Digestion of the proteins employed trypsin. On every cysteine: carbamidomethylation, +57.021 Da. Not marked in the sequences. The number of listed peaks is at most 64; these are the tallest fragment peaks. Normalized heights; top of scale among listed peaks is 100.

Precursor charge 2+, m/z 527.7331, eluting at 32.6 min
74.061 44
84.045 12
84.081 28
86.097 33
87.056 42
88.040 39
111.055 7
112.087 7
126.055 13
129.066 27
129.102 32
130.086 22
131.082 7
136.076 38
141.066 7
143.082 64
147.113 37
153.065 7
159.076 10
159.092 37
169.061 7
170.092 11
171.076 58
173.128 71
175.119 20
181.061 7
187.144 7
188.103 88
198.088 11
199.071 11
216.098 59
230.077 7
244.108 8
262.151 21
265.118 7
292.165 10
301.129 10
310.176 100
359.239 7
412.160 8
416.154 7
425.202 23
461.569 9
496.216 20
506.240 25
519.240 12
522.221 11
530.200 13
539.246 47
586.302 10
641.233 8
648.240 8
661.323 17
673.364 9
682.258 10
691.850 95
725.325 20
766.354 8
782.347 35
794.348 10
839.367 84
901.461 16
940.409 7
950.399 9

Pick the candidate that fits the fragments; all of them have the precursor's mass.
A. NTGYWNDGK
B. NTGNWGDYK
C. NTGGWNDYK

C, peptide NTGGWNDYK. Matched fragment ions of the b and y series: 5 for A, 7 for B and 9 for C.

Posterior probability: 0.99
Assigned peaks: 74.061 [imm. T], 84.081 [imm. K-17], 87.056 [a1], 88.040 [imm. D], 129.102 [y1-18], 130.086 [y1-17], 131.082 [internal-TG-28], 136.076 [imm. Y], 141.066 [internal-TG-18], 147.113 [y1], 159.076 [internal-TG], 159.092 [imm. W], 188.103 [a2], 198.088 [b2-18], 199.071 [b2-17], 216.098 [b2], 230.077 [internal-ND], 244.108 [internal-GW], 292.165 [y2-18], 301.129 [internal-WN], 310.176 [y2], 416.154 [internal-WND], 425.202 [y3], 522.221 [y4-17], 539.246 [y4], 725.325 [y5], 782.347 [y6], 839.367 [y7], 940.409 [y8]